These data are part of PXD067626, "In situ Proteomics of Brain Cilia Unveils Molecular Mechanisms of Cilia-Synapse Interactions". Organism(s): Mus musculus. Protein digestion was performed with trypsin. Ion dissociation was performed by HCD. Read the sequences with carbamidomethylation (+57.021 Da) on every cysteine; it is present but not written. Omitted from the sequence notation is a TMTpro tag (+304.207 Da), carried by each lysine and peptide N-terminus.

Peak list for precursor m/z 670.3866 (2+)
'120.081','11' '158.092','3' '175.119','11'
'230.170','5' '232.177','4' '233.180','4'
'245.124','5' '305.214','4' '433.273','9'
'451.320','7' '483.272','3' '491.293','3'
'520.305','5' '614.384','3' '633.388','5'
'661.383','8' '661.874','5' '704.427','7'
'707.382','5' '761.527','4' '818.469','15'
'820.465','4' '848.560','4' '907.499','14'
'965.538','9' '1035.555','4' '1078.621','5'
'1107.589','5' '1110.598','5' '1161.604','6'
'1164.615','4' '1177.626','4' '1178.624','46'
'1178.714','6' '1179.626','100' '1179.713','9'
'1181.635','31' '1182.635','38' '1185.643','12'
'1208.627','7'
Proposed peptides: {"QSIANFLSR": "secure"}
Modifications: only the fixed ones
Molecular formula: C53[13C]7H99N15[15N]2O17
Monoisotopic mass: 1338.7580 Da
Mass error: +0.5 ppm
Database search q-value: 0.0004
Species: Mus musculus
Precursor neutral mass: 1338.759 Da
Annotated peaks: {"120.081": "immonium F", "158.092": "y1-NH3", "175.119": "y1", "245.124": "y2-NH3", "305.214": "cleaved tag", "433.273": "b1", "520.305": "b2", "633.388": "b3", "661.383": "prec-H2O++", "661.874": "prec-NH3++", "704.427": "b4", "707.382": "y6", "818.469": "b5", "820.465": "y7", "907.499": "y8", "965.538": "b6", "1078.621": "b7"}